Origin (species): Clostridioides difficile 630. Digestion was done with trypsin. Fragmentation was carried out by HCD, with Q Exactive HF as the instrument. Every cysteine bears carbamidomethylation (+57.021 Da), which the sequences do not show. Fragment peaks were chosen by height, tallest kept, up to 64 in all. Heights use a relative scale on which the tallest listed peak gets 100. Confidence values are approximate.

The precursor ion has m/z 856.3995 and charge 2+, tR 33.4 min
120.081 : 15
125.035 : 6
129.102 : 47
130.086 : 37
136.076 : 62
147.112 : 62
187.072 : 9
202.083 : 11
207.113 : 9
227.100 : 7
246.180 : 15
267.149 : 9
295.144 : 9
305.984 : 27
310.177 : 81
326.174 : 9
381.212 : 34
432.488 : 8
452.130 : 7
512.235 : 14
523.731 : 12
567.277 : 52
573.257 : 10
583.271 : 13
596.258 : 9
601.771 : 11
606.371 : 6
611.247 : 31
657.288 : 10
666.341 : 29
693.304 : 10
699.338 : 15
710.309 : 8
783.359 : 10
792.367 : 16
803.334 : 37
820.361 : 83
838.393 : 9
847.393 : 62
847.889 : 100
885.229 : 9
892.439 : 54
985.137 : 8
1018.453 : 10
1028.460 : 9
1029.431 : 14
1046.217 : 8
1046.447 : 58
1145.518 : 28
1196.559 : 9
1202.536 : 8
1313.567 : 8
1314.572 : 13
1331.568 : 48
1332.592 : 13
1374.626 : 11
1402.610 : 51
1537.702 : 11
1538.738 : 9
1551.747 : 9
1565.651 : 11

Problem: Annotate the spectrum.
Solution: 147.112 (y1 +K), 310.177 (y2 +Y), 381.212 (y3 +A), 567.277 (y5 +GE), 666.341 (y6 +V), 892.439 (y8 +PE), 699.338 (y12++), 792.367 (y14++ +AD), 657.288 (b6), 820.361 (b7 +Y), 1046.447 (b9 +PE), 523.731 (b9++), 1145.518 (b10 +V), 573.257 (b10++), 1202.536 (b11 +G), 601.771 (b11++), 1331.568 (b12 +E), 1402.610 (b13 +A), 783.359 (b14++ +Y), 129.102 (y1-H2O), 130.086 (y1-NH3), 803.334 (b7-NH3), 1028.460 (b9-H2O), 1029.431 (b9-NH3), 1313.567 (b12-H2O), 1314.572 (b12-NH3), 693.304 (b13-NH3++), 1018.453 (a9), 1374.626 (a13), 847.393 (precursor-H2O++), 847.889 (precursor-NH3++), 187.072 (AD internal), 227.100 (PE internal), 512.235 (PEVGE internal), 583.271 (PEVGEA internal), 136.076 (imm. Y)

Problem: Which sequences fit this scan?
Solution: QADREGYPEVGEAYK (99%)

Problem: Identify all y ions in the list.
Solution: y1, y2, y3, y5, y6, y8, y12 and y14.

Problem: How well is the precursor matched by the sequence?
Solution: The theoretical m/z is 856.3997, which gives an error of -0.3 ppm.

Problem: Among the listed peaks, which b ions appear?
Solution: b6, b7, b9, b10, b11, b12, b13 and b14.